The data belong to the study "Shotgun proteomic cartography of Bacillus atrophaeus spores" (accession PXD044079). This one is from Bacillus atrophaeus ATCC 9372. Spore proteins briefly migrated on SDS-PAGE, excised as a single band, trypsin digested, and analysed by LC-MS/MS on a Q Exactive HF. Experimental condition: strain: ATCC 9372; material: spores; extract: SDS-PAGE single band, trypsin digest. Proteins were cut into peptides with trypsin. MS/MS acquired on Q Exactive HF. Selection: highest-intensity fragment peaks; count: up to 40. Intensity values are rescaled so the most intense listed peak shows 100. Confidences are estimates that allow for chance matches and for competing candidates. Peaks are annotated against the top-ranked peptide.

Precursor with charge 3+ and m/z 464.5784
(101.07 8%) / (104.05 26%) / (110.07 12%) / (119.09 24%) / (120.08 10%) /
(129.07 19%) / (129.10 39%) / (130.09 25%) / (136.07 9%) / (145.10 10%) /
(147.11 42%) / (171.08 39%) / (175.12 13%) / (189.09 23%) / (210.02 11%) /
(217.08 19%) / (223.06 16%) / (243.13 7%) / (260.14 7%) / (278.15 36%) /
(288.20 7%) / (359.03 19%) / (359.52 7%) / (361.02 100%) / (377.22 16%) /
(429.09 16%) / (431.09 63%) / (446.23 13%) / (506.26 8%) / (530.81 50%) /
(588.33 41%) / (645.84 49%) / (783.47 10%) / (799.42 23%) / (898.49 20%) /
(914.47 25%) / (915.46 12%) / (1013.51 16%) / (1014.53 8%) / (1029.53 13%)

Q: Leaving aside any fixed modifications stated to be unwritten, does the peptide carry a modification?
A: No reportable modification.

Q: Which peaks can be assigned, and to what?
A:
y1 147.11
y2 278.15
y3 377.22
y4 506.26
y9^2 530.81
y10^2 588.33
y11^2 645.84
b2 217.08
y1-H2O 129.10
y1-NH3 130.09
y2-H2O 260.14
a2 189.09
immonium M 104.05

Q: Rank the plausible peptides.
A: TDDARLTIEVMK (very high)

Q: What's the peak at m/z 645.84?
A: The ion y11^2 accounts for m/z 645.84: the last 11 residues (DDARLTIEVMK), charge 2+.

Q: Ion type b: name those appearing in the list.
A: b2.

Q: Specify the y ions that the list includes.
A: y1, y2, y3, y4, y9, y10 and y11.

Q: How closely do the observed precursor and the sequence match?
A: Taking 464.5781 as the calculated m/z, the error equals +0.5 ppm.